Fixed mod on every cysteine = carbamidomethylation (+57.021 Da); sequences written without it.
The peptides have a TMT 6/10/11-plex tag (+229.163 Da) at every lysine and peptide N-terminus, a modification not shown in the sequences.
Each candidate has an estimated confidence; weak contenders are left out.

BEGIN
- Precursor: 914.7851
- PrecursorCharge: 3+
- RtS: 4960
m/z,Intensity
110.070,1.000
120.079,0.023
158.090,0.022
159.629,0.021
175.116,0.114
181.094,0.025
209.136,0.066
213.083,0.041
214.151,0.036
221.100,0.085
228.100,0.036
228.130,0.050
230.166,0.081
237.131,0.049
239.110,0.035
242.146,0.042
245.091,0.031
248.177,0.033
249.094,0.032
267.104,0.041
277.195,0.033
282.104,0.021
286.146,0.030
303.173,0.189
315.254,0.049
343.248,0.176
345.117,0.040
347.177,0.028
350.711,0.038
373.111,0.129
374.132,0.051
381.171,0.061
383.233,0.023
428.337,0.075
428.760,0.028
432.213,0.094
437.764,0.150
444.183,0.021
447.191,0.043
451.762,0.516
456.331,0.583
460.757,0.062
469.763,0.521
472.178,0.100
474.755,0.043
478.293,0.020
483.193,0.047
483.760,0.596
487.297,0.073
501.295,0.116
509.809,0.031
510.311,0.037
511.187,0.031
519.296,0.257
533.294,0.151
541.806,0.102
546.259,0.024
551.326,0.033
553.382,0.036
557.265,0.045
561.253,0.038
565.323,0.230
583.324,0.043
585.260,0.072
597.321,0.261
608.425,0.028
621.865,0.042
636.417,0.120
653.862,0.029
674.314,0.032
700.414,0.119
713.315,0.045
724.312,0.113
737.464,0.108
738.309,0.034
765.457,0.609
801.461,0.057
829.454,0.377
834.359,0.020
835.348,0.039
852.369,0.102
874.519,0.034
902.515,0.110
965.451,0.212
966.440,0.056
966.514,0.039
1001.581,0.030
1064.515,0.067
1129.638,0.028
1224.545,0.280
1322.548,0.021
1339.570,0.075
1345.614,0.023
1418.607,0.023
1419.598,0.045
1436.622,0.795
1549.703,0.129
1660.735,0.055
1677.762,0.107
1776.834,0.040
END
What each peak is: [(175.12, "y1 +R"), (303.17, "y2 +Q"), (432.21, "y3 +E"), (561.25, "y4 +E"), (724.31, "y5 +Y"), (852.37, "y6 +Q"), (965.45, "y7 +L"), (1064.52, "y8 +V"), (1224.55, "y9 +C"), (1339.57, "y10 +D"), (1436.62, "y11 +P"), (1549.70, "y12 +L"), (1677.76, "y13 +Q"), (1776.83, "y14 +V"), (343.25, "b1 +L"), (456.33, "b2 +I"), (553.38, "b3 +P"), (700.41, "b4 +M[Oxidation]"), (829.45, "b5 +E"), (966.51, "b6 +H"), (483.76, "b6 2+"), (533.29, "b7 2+ +V"), (597.32, "b8 2+ +Q"), (653.86, "b9 2+ +L"), (158.09, "y1-NH3"), (286.15, "y2-NH3"), (834.36, "y6-H2O"), (835.35, "y6-NH3"), (1322.55, "y10-NH3"), (1418.61, "y11-H2O"), (1419.60, "y11-NH3"), (1660.74, "y13-NH3"), (636.42, "b4-CH4SO"), (765.46, "b5-CH4SO"), (902.52, "b6-CH4SO"), (474.76, "b6-H2O 2+"), (1001.58, "b7-CH4SO"), (1129.64, "b8-CH4SO"), (315.25, "a1"), (428.34, "a2"), (801.46, "a5"), (209.14, "internal-HV-CO"), (213.08, "internal-PD"), (214.15, "internal-QL-CO"), (228.13, "internal-VQ"), (237.13, "internal-HV"), (239.11, "internal-EH-CO"), (242.15, "internal-QL"), (245.09, "internal-PM[Oxidation]"), (249.09, "internal-EH-H2O"), (267.10, "internal-EH"), (373.11, "internal-PDC"), (374.13, "internal-PM[Oxidation]E"), (472.18, "internal-PDCV"), (511.19, "internal-PM[Oxidation]EH"), (585.26, "internal-PDCVL"), (713.32, "internal-PDCVLQ"), (738.31, "internal-PM[Oxidation]EHVQ"), (110.07, "imm H"), (230.17, "whole tag")]
Proposed peptide: LIPM[Oxidation]EHVQLPDCVLQYEEQR [99%]
Modified residues: oxidation on M4 | Chemical formula: C117[13C]4H193N30[15N]O37S2 | Calculated mass: 2741.3720 Da | Mass error: -14.0 ppm | Share of listed intensity explained: 72% | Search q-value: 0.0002 | Taxon: Mus musculus | Precursor neutral mass: 2741.333 Da | Stretches of unproven order: none

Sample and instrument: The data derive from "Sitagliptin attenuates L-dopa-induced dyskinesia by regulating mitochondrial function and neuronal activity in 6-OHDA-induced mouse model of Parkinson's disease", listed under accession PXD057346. organism=Mus musculus. The sample: run type: fraction series; material: striatum; mixed conditions: vehicle + L-dopa and sitagliptin + L-dopa; fraction: fraction 03. The digesting enzyme was trypsin. The fragmentation method was HCD, and the measurements were made on Orbitrap Exploris 240.